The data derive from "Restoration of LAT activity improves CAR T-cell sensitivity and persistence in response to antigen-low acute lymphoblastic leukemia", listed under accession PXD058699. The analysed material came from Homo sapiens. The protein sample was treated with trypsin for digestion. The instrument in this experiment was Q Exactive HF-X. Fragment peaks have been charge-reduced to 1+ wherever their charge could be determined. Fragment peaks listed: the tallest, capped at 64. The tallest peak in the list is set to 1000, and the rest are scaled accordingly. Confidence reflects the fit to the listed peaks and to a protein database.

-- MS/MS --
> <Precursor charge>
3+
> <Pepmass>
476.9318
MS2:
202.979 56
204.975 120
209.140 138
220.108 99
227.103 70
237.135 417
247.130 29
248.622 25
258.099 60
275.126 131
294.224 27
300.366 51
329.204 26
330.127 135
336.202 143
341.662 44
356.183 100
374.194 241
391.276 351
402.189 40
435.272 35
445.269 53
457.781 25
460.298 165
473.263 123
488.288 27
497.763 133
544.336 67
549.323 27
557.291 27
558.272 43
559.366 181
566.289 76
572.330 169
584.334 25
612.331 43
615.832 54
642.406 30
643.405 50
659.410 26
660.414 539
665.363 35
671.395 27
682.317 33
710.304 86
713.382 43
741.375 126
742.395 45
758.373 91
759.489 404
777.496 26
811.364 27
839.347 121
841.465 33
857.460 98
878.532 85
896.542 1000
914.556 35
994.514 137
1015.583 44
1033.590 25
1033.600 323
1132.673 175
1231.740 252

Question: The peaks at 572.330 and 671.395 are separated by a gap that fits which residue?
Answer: The observed gap, 99.065, agrees with the residue mass of valine (V), 99.068.

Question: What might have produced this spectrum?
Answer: VVVHHVTVS[+79.9663]PLR[+6.0201]
Probability: 99%

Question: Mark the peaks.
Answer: 209.140 = int. VH-CO | 237.135 = int. VH | 247.130 = int. HH-CO | 275.126 = int. HH | 294.224 = y2 | 336.202 = b6++ | 374.194 = int. VHH | 391.276 = y3 | 435.272 = b4 | 460.298 = y4-H3PO4 | 473.263 = int. VVHH | 497.763 = y8++ | 544.336 = a5 | 557.291 = y9-H2O++ | 558.272 = y4 | 559.366 = y5-H3PO4 | 566.289 = y9++ | 572.330 = b5 | 615.832 = y10++ | 643.405 = a6 | 660.414 = y6-H3PO4 | 665.363 = y11++ | 671.395 = b6 | 741.375 = y6-NH3 | 759.489 = y7-H3PO4 | 857.460 = y7 | 896.542 = y8-H3PO4 | 994.514 = y8 | 1033.600 = y9-H3PO4 | 1132.673 = y10-H3PO4 | 1231.740 = y11-H3PO4